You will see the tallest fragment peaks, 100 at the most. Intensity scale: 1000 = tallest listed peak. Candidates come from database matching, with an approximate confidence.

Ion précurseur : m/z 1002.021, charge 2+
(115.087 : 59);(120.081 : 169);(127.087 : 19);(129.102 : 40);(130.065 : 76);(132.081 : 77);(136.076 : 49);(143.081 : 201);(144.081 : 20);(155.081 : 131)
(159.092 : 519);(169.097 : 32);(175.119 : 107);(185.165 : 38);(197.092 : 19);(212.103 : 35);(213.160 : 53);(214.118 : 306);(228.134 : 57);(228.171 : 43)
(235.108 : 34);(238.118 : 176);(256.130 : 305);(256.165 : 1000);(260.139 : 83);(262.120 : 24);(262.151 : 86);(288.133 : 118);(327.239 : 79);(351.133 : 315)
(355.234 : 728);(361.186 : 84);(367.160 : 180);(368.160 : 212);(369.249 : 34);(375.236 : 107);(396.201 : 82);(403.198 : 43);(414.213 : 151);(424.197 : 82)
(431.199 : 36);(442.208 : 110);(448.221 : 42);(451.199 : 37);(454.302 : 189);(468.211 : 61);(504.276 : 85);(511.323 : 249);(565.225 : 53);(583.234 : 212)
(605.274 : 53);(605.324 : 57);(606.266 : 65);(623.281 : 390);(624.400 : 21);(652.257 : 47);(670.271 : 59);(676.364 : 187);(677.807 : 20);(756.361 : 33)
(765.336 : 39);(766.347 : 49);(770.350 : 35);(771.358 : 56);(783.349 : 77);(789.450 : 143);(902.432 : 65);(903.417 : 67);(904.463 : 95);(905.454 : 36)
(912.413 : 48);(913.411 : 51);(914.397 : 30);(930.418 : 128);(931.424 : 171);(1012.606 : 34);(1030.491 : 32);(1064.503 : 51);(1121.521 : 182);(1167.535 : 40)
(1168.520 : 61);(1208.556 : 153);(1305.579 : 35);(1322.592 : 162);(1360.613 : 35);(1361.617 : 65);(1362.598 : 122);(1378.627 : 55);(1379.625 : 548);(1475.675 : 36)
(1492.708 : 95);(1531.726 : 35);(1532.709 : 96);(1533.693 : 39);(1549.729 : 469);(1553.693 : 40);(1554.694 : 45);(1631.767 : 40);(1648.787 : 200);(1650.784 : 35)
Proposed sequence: [Carbamyl]-VLVVGLGNSGC[Carbamidomethyl]DIATELSR [0.90]
Mods: carbamylation on the N-terminus and carbamidomethylation on C11
Calculated monoisotopic mass: 2002.0153 Da
Intensity explained: 50%
Backbone bonds with an ion: 18 of 18
Species: Homo sapiens
Measured neutral mass: 2002.027 Da
Stretches of unproven order: none
Ions assigned: 115.087 a1; 143.081 b1; 175.119 y1; 185.165 int. LV-CO; 213.160 int. LV; 228.134 int. GLG; 228.171 a2; 256.165 b2; 262.151 y2; 327.239 a3; 355.234 b3; 369.249 int. LVVG; 375.236 y3; 454.302 b4; 504.276 y4; 511.323 b5; 605.324 y5; 624.400 b6; 676.364 y6; 789.450 y7; 904.463 y8; 1064.503 y9; 1121.521 y10; 1208.556 y11; 1305.579 y12-NH3; 1322.592 y12; 1361.617 y13-H2O; 1362.598 y13-NH3; 1379.625 y13; 1475.675 y14-NH3; 1492.708 y14; 1531.726 y15-H2O; 1532.709 y15-NH3; 1549.729 y15; 1631.767 y16-NH3; 1648.787 y16

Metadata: The sample is from Homo sapiens. Experimental condition: material: liver tissue; method: LC-MS/MS, Q Exactive HF. The digesting enzyme was trypsin. Fragmentation = HCD.